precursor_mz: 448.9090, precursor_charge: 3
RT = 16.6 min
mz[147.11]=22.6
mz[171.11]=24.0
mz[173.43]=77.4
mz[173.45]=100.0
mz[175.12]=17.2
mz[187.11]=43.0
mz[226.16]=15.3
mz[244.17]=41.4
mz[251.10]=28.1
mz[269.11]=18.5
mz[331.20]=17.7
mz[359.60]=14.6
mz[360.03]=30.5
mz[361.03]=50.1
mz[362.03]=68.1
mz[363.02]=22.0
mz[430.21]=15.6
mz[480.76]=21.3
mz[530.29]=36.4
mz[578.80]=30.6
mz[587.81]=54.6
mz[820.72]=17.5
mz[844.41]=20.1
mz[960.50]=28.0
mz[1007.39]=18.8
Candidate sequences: {"GIDVSKREESPK": "almost certain"}
Modifications: none | Precursor mass error: +0.5 ppm | Matched intensity: 35% | Bond coverage: 6 of 11 | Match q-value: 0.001 | Source protein: CGNR zinc finger domain-containing protein (CD630_08460, Q18A47) | Protein positions: 152-163 | Residues the ladder does not order: G1-I2, S5-E9
Ions assigned: 147.11 [y1] | 171.11 [b2] | 226.16 [y2-H2O] | 244.17 [y2] | 331.20 [y3] | 480.76 [y8++] | 530.29 [y9++] | 578.80 [y10-H2O++] | 587.81 [y10++] | 960.50 [y8]

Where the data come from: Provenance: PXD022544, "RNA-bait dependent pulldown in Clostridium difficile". Taxon: Clostridioides difficile 630. Digestion of the proteins employed trypsin. The peptide ions were fragmented by HCD; the mass spectrometer was Orbitrap Fusion.